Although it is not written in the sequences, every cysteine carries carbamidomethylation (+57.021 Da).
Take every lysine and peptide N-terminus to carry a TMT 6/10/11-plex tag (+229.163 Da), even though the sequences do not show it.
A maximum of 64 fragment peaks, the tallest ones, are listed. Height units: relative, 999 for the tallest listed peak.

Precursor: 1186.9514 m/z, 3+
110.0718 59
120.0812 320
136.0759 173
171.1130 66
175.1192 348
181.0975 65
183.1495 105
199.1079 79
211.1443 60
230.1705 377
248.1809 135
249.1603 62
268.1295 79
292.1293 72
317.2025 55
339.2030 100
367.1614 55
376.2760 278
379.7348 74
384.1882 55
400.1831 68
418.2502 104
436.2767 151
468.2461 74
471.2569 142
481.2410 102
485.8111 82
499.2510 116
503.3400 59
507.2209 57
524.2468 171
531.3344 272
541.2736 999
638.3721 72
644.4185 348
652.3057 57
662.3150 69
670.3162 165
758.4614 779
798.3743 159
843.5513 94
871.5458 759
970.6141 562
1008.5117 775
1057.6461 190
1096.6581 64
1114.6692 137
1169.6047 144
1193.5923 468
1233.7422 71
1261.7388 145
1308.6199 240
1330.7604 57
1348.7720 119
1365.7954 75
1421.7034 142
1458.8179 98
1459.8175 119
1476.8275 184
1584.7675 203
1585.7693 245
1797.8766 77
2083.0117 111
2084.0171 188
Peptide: STLLNLVSGFSQPTSGGVYLDGQPIQEPGPDR (prob. 0.99)
Chemical formula: C154[13C]4H249N40[15N]O52 | Mass error: +3.3 ppm | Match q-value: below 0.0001 | Protein: Nitrate import ATP-binding protein NrtD (nrtD, P38046) | Residues: 60-91
Fragment matches: 175.1192 = y1, 541.2736 = y5, 670.3162 = y6, 798.3743 = y7, 1008.5117 = y9, 1193.5923 = y11, 1308.6199 = y12, 1421.7034 = y13, 1584.7675 = y14, 1797.8766 = y17, 2083.0117 = y20, 317.2025 = b1, 418.2502 = b2, 531.3344 = b3, 644.4185 = b4, 758.4614 = b5, 871.5458 = b6, 970.6141 = b7, 1057.6461 = b8, 1114.6692 = b9, 1261.7388 = b10, 1348.7720 = b11, 1476.8275 = b12, 524.2468 = y5-NH3, 652.3057 = y6-H2O, 1096.6581 = b9-H2O, 1330.7604 = b11-H2O, 1458.8179 = b12-H2O, 503.3400 = a3, 843.5513 = a6, 1233.7422 = a10, 171.1130 = PT-CO internal, 181.0975 = PT-H2O internal, 183.1495 = PI-CO internal, 199.1079 = PT internal, 211.1443 = PI internal, 292.1293 = SGF internal, 339.2030 = QPI internal, 367.1614 = PGPD internal, 400.1831 = PTSGG internal, 468.2461 = PIQE internal, 499.2510 = PTSGGV internal, 120.0812 = imm F, 136.0759 = imm Y, 230.1705 = intact tag, 1459.8175 = b12-H2O+i, 1585.7693 = y14+i, 2084.0171 = y20+i

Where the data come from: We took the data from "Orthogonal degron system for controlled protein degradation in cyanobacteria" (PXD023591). In terms of species, the sample is from Synechococcus elongatus PCC 7942 = FACHB-805. Sample details: strain: PCC 7942; method: TMT labelling, nanoLC-MS/MS Q Exactive HF-X, HCD DDA; mixed conditions: uninduced, 2 h induced, 4 h induced degron system (3 replicates each). Digestion protease: trypsin.